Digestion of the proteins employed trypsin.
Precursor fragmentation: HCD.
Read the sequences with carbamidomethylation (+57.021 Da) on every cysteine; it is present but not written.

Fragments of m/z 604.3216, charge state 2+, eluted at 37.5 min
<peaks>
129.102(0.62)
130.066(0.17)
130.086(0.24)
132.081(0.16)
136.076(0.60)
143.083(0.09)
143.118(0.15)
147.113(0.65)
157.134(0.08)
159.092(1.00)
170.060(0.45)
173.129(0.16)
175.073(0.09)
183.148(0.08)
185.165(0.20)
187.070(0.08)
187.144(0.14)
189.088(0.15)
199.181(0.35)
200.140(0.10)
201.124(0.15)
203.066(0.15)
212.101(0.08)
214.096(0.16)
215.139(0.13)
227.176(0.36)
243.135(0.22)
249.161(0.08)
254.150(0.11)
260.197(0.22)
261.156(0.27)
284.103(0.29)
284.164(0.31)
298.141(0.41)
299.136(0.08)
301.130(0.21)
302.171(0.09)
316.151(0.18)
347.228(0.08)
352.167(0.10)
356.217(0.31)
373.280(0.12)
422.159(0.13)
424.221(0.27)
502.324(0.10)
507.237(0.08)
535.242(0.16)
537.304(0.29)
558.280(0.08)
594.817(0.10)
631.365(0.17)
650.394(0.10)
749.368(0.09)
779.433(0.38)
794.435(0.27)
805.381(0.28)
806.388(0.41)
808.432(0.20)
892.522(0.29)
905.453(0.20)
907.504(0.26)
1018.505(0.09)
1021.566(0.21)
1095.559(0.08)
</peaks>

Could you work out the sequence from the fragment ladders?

The neutral mass calculated from the precursor m/z 604.3216 and charge 2+ is 1206.629 Da.

y series (read from the C-terminus; start 19.018, water plus a proton):
y1 147.113: +128.095 = K
y2 260.197: +113.084 = L/I
y3 373.280: +113.083 = L/I
y4 502.324: +129.044 = E
y5 631.365: +129.041 = E
y6 794.435: +163.070 = Y
y7 907.504: +113.069 = L/I
y8 1021.566: +114.062 = N
Step from the final y ion to the whole peptide (MH+): 186.07 = W

WNLYEEILK, calculated mass 1206.628 Da, is the peptide that was matched. Telling L from I takes more than these masses.

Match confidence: 0.99
Labelled peaks:
mz,ion
129.102,y1-H2O
130.086,y1-NH3
136.076,immonium Y
147.113,y1
159.092,immonium W
260.197,y2
284.103,b2-NH3
301.130,b2
356.217,internal-EIL
373.280,y3
422.159,internal-YEE
502.324,y4
535.242,internal-LYEE
631.365,y5
794.435,y6
907.504,y7
1021.566,y8